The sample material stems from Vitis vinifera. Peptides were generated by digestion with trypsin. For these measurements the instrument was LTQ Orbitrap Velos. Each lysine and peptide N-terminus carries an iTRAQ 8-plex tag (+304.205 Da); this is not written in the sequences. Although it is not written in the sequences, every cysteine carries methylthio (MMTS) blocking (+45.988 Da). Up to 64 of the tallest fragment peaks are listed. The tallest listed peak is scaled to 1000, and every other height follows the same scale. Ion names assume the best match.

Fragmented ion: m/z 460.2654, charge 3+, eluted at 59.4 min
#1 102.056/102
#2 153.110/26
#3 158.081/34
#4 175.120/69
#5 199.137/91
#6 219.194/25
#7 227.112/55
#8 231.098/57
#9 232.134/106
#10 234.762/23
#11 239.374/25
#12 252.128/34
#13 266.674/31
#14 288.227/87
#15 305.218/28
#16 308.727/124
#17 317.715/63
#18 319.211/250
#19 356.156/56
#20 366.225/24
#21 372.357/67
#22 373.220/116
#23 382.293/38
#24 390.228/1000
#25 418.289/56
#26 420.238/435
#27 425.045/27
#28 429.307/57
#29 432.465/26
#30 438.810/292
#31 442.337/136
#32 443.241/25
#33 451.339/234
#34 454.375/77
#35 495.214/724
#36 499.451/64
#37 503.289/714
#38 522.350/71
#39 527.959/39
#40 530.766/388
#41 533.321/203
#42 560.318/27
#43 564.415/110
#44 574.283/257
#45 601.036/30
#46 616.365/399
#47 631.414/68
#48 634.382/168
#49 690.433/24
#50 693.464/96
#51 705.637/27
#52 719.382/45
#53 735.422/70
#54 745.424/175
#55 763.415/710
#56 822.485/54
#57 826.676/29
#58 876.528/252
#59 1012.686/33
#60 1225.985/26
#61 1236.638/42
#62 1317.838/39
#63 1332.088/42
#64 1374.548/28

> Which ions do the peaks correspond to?
102.056 [immonium E] | 175.120 [y1] | 232.134 [y2] | 305.218 [cleaved tag] | 373.220 [y7²⁺] | 420.238 [b1] | 503.289 [y5] | 533.321 [b2] | 616.365 [y6] | 634.382 [b3] | 735.422 [a4] | 745.424 [y7] | 763.415 [b4] | 876.528 [b5]

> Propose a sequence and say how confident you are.
DITELIASGR
Confidence: 99%
Other possibilities: n/a

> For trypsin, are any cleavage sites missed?
Count: 0.